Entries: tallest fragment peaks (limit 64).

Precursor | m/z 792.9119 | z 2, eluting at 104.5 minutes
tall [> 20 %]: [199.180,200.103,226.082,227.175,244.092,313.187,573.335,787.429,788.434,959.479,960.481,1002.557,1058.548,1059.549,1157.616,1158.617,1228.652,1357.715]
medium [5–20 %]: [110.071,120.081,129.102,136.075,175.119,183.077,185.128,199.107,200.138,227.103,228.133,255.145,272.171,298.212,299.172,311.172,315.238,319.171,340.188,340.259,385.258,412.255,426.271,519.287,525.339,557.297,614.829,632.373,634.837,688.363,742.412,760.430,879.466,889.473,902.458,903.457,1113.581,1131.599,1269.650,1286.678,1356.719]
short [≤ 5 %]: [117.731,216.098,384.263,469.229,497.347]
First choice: ENIPELEQLSIGSR
Assignment confidence: 0.99
Runners-up: -
Molecular formula: C67H113N19O25 | Theoretical neutral mass: 1583.8155 Da | Cleavages seen: 10 of 13 | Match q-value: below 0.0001 | Source protein: Protein prune homolog 2 (Prune2, Q52KR3) | Location: 2551-2564 | Precursor neutral mass: 1583.809 Da | Residues the ladder does not order: E1-N2, S10-I11, G12-S13
Annotated peaks:
1228.65 → y11
244.09 → b2
226.08 → b2-18
1002.56 → y9
614.83 → y11^2
889.47 → y8
1113.58 → y10-18
760.43 → y7
175.12 → y1
1131.60 → y10
519.29 → y5
632.37 → y6
319.17 → y3
340.19 → IPE internal
557.30 → y10-18^2
742.41 → y7-18
216.10 → a2
469.23 → PELE internal
Likely interfering peptide: ILAQVVGDVDTSLPR (2+), giving b2 227.18, y2 272.17, b3 298.21, y3 385.26, b4 426.27, b5 525.34, y5 573.34, y6 688.36, y7 787.43, y8 902.46, y9 959.48, y10 1058.55, y11 1157.62

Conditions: The sample derives from Mus musculus. enzyme=trypsin. Setup: Orbitrap Exploris 480, HCD.